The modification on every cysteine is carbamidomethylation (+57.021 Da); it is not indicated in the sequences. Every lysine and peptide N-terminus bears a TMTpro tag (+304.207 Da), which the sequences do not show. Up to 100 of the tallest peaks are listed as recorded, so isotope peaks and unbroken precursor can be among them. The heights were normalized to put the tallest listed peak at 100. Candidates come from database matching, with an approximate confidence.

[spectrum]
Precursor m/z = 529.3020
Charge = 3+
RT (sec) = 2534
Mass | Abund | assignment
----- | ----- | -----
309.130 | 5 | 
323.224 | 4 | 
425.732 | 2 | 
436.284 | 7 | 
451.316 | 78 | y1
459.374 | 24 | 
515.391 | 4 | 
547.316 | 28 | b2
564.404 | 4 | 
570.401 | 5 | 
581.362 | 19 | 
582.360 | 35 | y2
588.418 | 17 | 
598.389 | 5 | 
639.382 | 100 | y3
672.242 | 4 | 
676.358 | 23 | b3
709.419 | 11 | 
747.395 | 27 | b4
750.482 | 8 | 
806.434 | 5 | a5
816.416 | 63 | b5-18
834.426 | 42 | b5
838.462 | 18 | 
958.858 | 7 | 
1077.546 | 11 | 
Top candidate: NQEASLGMK (0.99)
Matched intensity: 72%; Backbone bonds with an ion: 7 of 8; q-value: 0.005; Species: Homo sapiens; Observed mass: 1584.884 Da

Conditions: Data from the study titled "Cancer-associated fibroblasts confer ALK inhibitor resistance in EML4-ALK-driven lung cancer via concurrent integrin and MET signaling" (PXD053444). The analysed material came from Homo sapiens. The study asks how cancer-associated fibroblasts make EML4-ALK-driven non-small cell lung cancer cells resistant to ALK kinase inhibitors. Cell-type-specific labelling with amino acid precursors (CTAP) was combined with TMTpro 16-plex expression proteomics to compare cancer cells in monoculture and in coculture with fibroblasts, treated with vehicle (DMSO) or an ALK inhibitor, with 4 replicates each. All runs here are high-pH fractions of one multiplexed pool. Recorded for this sample: run type: fraction series; extract: whole proteome (no phospho-enrichment); tmt channels: vehicle (DMSO) or ALK inhibitor (AL1), monoculture or coculture with fibroblasts, 4 replicates each; fraction: 14. Digested with trypsin. For these measurements the instrument was Q Exactive.